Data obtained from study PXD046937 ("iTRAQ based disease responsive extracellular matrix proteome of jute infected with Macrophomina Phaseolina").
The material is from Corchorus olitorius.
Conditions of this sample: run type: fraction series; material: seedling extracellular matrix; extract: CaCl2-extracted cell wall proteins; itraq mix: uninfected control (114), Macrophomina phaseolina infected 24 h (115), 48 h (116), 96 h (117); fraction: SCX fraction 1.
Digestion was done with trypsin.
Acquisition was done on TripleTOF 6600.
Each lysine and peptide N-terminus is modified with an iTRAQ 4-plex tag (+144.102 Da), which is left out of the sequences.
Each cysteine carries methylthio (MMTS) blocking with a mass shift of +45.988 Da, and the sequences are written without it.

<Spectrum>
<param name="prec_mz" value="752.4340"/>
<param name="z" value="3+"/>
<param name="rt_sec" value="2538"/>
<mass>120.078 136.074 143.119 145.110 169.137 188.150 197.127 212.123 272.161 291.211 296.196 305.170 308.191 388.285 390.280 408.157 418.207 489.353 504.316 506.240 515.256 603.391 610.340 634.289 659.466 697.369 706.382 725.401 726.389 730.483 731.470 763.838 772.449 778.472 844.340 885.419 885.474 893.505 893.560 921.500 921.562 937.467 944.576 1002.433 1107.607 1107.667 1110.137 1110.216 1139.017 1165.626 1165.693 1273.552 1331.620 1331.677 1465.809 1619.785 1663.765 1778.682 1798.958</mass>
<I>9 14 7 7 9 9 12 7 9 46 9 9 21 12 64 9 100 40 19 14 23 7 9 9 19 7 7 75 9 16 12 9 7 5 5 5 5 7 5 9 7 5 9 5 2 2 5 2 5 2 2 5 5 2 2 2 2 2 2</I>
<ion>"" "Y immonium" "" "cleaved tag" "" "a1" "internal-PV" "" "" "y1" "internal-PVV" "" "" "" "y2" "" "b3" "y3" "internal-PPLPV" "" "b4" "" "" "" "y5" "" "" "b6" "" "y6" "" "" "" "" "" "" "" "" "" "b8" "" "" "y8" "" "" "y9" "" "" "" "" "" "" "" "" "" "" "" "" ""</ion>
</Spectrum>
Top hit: ASDPPLPVVAGYDVAGIVVK
ID confidence: 99%
Mods: only the fixed ones
Molecular formula: C99[13C]6H171N23[15N]2O29
Theoretical neutral mass: 2254.2817 Da
Precursor error: -0.7 ppm
Matched intensity: 64%
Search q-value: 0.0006
Residues the ladder does not order: A1-D3, P5-L6, P7-V8, V9-G11, D13-V14, G16-I17